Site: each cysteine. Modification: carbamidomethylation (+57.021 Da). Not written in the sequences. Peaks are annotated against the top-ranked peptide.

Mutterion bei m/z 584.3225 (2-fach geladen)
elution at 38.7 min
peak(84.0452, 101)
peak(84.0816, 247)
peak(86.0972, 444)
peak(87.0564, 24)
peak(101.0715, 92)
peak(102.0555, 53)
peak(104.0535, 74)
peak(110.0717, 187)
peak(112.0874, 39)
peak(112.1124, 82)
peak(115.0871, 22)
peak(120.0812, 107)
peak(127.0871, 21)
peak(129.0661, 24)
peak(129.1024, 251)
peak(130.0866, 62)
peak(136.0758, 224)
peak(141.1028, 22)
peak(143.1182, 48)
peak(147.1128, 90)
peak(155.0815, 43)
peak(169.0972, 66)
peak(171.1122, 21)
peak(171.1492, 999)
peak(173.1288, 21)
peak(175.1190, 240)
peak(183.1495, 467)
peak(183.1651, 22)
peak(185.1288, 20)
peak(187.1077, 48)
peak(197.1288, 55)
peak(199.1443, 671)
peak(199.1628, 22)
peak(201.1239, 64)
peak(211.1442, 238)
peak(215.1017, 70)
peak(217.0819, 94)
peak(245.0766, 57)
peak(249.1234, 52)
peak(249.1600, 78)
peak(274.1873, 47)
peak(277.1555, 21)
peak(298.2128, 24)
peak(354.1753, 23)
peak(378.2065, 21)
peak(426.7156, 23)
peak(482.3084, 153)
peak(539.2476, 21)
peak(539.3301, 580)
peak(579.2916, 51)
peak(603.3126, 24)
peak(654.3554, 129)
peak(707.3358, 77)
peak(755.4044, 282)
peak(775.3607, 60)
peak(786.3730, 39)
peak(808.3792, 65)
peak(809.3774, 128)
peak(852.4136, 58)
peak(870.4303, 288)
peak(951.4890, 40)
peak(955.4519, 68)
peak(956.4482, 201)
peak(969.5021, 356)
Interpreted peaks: L/I immonium 86.0972; R-NH3 immonium 112.0874; internal GP-CO 127.0871; internal GP 155.0815; a2+ 171.1492; y1+ 175.1190; internal PL-CO 183.1495; internal VD-CO 187.1077; b2+ 199.1443; internal PL 211.1442; internal VD 215.1017; internal DT 217.0819; b3+ 298.2128; y7++ 378.2065; y8-H2O++ 426.7156; y4+ 482.3084; y5+ 539.3301; y6+ 654.3554; y7+ 755.4044; y8-H2O+ 852.4136; y8+ 870.4303; y9-H2O+ 951.4890; y9+ 969.5021
Peptide: VVVDTN(+0.98)GPPLR (confidence 99%)
Modified residues: deamidation on N6
Chemical formula: C51H86N14O17
Calculated mass: 1166.6295 Da
Error: +0.8 ppm
Explained intensity: 64%
Backbone bonds with an ion: 7 of 10

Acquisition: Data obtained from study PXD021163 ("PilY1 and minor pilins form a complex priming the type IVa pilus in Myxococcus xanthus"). Organism: Myxococcus xanthus DK 1622. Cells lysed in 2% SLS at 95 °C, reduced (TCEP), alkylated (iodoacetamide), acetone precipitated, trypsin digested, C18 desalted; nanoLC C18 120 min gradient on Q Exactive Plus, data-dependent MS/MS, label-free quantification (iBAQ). Recorded for this sample: strain: DK1622 derivative. Proteins were proteolysed with trypsin.